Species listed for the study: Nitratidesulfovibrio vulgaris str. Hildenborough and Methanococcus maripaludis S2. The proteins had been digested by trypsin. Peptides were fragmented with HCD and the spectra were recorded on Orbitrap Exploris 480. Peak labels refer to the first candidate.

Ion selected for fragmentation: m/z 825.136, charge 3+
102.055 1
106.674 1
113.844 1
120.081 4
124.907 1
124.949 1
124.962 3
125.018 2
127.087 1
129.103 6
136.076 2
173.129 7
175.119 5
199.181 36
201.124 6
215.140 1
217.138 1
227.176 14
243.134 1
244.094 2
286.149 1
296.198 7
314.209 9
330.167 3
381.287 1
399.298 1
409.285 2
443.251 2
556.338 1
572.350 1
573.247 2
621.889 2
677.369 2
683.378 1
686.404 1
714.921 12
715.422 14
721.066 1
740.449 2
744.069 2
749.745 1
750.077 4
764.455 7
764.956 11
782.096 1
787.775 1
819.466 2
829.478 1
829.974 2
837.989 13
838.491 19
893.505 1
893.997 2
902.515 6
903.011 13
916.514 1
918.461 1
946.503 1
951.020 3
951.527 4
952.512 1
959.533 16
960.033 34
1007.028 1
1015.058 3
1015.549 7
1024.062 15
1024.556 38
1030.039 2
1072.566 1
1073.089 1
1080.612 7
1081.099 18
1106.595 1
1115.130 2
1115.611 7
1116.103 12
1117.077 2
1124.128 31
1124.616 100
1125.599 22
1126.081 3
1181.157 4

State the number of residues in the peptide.
It has 22 residues.

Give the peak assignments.
175.12 (y1 +R) | 572.35 (y10++) | 621.89 (y11++ +V) | 686.40 (y12++ +E) | 714.92 (y13++ +G) | 764.46 (y14++ +V) | 837.99 (y15++ +F) | 902.52 (y16++ +E) | 959.53 (y17++ +N) | 1024.06 (y18++ +E) | 749.75 (y20+++ +SL) | 227.18 (b2 +LI) | 314.21 (b3 +S) | 556.34 (b5 +LE) | 946.50 (b8 +NEF) | 1015.55 (b19++) | 829.48 (y15-NH3++) | 893.51 (y16-H2O++) | 894.00 (y16-NH3++) | 951.02 (y17-NH3++) | 1015.06 (y18-H2O++) | 1115.61 (y20-NH3++) | 296.20 (b3-H2O) | 409.29 (b4-H2O) | 1007.03 (b19-NH3++) | 199.18 (a2) | 819.47 (precursor-NH3+++) | 330.17 (internal SLE) | 443.25 (internal ISLE) | 102.06 (imm(E)) | 120.08 (imm(F)) | 715.42 (y13++ isotope) | 764.96 (y14++ isotope) | 829.97 (y15-NH3++ isotope) | 838.49 (y15++ isotope) | 951.53 (y17-NH3++ isotope) | 960.03 (y17++ isotope) | 1116.10 (y20-NH3++ isotope)

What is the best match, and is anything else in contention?
LISLENEFVGEVVKNTVASIRR
Reliability: 0.99